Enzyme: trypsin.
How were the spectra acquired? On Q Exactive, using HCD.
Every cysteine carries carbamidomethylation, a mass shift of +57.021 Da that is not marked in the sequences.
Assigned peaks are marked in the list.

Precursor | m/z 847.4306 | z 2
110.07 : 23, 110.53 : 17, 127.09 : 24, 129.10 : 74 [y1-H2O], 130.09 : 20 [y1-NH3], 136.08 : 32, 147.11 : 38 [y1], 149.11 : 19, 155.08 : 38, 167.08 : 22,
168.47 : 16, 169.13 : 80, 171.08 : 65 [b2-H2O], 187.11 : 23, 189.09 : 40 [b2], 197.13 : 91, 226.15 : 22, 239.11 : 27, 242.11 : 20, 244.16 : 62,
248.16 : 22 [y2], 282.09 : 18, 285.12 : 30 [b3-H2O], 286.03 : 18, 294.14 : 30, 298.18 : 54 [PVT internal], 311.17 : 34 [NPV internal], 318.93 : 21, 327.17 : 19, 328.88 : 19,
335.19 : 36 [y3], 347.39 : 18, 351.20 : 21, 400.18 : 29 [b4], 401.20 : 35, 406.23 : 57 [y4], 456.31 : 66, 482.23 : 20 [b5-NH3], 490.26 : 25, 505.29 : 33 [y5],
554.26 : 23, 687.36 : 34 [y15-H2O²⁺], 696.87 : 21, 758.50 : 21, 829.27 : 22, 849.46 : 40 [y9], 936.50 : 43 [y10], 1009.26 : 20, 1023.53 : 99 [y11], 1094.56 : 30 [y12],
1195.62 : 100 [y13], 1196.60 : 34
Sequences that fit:
* STNPVTASSASSVVASTK (0.99)
Chemical formula: C69H120N20O29; Monoisotopic mass: 1692.8530 Da; Mass error: -3.8 ppm; Intensity explained: 49%; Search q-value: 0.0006; Neutral mass: 1692.847 Da